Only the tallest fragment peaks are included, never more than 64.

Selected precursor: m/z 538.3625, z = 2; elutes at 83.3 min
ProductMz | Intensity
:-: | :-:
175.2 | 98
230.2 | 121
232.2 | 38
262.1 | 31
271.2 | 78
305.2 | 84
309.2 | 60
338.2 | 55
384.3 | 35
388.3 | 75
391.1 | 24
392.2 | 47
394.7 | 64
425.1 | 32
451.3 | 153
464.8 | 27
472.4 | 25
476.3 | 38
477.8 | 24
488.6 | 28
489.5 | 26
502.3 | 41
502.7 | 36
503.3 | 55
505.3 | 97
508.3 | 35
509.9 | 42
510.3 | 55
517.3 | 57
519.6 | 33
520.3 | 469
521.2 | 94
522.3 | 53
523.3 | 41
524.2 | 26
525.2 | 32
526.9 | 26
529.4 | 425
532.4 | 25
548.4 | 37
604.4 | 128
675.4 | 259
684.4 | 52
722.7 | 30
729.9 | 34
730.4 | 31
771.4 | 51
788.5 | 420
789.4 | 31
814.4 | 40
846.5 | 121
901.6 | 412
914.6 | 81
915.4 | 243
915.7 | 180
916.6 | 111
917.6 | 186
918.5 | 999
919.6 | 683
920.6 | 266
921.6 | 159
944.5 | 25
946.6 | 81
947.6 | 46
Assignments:
y(1): 175.2
y(4): 472.4
y(6): 684.4
b(1): 392.2
b(2): 505.3
b(3): 604.4
b(4): 675.4
b(5): 788.5
b(6): 901.6
y(2)-NH3: 271.2
y(3)-NH3: 384.3
prec-H2O++: 529.4
b(5) M+1: 789.4
Call: (tmtpro)-SLVALLR (confidence 99%)
Modifications: a TMTpro tag on the N-terminus
Formula: C43[13C]7H91N11[15N]2O12
Mass error: +1.7 ppm
Bond coverage: 6 of 6
Organism: Streptomyces formicae
Precursor neutral mass: 1074.710 Da
Stretches of unproven order: none

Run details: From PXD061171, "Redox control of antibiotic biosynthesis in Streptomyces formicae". Species of origin: Streptomyces formicae. Experimental condition: material: whole-cell biomass; medium: SFM agar; time: 5 days growth. The enzyme used for digestion was trypsin. Spectra from Orbitrap Eclipse, fragmentation method CID. MS2 resolution: low (0.5 m/z tolerance).